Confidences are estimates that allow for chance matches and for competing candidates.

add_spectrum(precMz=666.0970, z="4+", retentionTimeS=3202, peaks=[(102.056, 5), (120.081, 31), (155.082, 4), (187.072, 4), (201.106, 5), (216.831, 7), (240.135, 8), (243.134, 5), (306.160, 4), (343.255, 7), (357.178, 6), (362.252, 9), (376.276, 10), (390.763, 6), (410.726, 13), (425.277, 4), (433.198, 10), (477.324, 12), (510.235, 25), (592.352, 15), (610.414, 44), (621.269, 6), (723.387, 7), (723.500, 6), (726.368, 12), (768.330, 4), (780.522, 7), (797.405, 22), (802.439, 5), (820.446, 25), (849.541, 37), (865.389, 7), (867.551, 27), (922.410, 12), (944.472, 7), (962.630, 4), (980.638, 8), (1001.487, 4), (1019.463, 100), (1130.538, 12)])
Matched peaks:
ion	m/z
y1 +K[TMT6plex]	376.276
y2 +T	477.324
y3 +D	592.352
y4 +M	723.387
y5 +P	820.446
y5²⁺	410.726
b4	726.368
b5 +A	797.405
b6 +F	944.472
b7 +G	1001.487
b8 +E	1130.538
y5-H2O	802.439
internal IEN	357.178
immonium E	102.056
immonium F	120.081
Hits:
1. [TMT6plex]-EYFGAFGEIENIELPMDTK[TMT6plex] (99%)
Modifications: a TMT 6/10/11-plex tag on the N-terminus and a TMT 6/10/11-plex tag on K19; Theoretical neutral mass: 2660.3450 Da; Backbone bonds with an ion: 10 of 18; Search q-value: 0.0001; Protein match: Heterogeneous nuclear ribonucleoprotein D-like (Hnrnpdl, Q3SWU3); Location: 154-172; Organism: Rattus norvegicus; Measured neutral mass: 2660.359 Da; Residues whose order the peaks leave open: E1-G4, I9-L14
Apparently also in the isolation window: [TMT6plex]-LPGLIGSIPGPFGEEMR, 3+, precursor 667.04. Ions: y2 306.160, b4 610.414, y5 621.269, b5 723.500, b6 780.522, y7 865.389, b7 867.551, y8 922.410, b8 980.638, y9 1019.463

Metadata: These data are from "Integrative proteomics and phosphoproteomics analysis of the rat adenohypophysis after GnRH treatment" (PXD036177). The sample derives from Rattus norvegicus. Sample details: material: adenohypophysis; multiplexed conditions: negative control and GnRH (gonadorelin) treated. Digestion was done with trypsin. Fragment spectra were generated by HCD and measured on Q Exactive HF.